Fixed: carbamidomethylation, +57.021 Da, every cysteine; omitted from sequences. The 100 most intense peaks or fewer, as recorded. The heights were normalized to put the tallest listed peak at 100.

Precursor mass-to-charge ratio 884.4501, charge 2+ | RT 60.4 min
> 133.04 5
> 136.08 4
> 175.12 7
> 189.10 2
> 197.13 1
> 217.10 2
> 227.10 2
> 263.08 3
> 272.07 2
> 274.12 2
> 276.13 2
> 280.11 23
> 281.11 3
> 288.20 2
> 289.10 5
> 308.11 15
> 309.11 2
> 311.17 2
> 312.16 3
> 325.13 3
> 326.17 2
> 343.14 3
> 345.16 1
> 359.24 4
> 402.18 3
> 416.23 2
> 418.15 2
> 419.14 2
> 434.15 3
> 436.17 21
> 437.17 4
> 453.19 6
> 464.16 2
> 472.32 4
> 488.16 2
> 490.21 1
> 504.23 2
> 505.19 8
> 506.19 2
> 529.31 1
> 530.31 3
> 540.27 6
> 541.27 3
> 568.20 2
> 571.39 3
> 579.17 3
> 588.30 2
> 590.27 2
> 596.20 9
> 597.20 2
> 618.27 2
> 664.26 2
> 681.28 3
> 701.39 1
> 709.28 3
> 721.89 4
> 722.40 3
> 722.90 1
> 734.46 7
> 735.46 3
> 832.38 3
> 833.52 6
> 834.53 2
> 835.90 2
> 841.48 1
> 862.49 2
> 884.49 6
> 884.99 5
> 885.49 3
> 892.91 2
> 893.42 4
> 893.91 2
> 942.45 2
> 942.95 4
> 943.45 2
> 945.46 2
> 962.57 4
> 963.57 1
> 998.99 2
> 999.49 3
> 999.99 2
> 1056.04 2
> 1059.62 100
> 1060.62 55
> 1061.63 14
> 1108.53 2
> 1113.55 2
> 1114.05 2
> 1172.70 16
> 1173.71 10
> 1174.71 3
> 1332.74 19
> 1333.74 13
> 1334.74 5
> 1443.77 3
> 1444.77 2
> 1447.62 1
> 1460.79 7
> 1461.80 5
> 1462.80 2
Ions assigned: 175.12 = y1; 288.20 = y2; 359.24 = y3; 472.32 = y4; 571.39 = y5; 734.46 = y6; 833.52 = y7; 962.57 = y8; 1059.62 = y9; 530.31 = y9++; 1172.70 = y10; 1332.74 = y11; 1460.79 = y12; 308.11 = b2; 436.17 = b3; 596.20 = b4; 709.28 = b5; 1443.77 = y12-NH3; 721.89 = y12-H2O++; 418.15 = b3-H2O; 419.14 = b3-NH3; 579.17 = b4-NH3; 133.04 = a1; 280.11 = a2; 568.20 = a4; 681.28 = a5; 227.10 = internal PE; 274.12 = internal CL; 276.13 = internal FQ; 289.10 = internal QC; 326.17 = internal PEV; 402.18 = internal QCL; 588.30 = internal PEVYV; 701.39 = internal PEVYVL; 136.08 = Imm-Y; 281.11 = a2 isotope; 309.11 = b2 isotope; 437.17 = b3 isotope; 597.20 = b4 isotope; 722.40 = y12-H2O++ isotope; 722.90 = y12-H2O++ 2nd isotope; 735.46 = y6 isotope; 834.53 = y7 isotope; 963.57 = y8 isotope; 1060.62 = y9 isotope; 1061.63 = y9 2nd isotope; 1173.71 = y10 isotope; 1174.71 = y10 2nd isotope; 1333.74 = y11 isotope; 1334.74 = y11 2nd isotope; 1444.77 = y12-NH3 isotope; 1461.80 = y12 isotope; 1462.80 = y12 2nd isotope
Potential peptides:
1. CFQCLPEVYVLAIR (near certain, 99%)
Mods: only the fixed ones; Molecular formula: C80H126N20O21S2; Precursor error: +0.5 ppm; Matched intensity: 78%; Bonds covered: 12 of 13; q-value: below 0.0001; Organism: Cupriavidus necator; Residues whose order the peaks leave open: C1-F2

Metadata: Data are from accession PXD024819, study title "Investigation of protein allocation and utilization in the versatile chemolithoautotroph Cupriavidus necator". Sample organism: Cupriavidus necator H16. Sample details: strain: H16 (DSM 428); genome: GCA_000009285.2; material: whole cells; setting: chemostat steady state; medium: minimal medium, ammonium limitation (fructose carbon source); dilution rate: 0.25 per hour. The digest was prepared with trypsin. Which instrument and fragmentation? Q Exactive HF and HCD.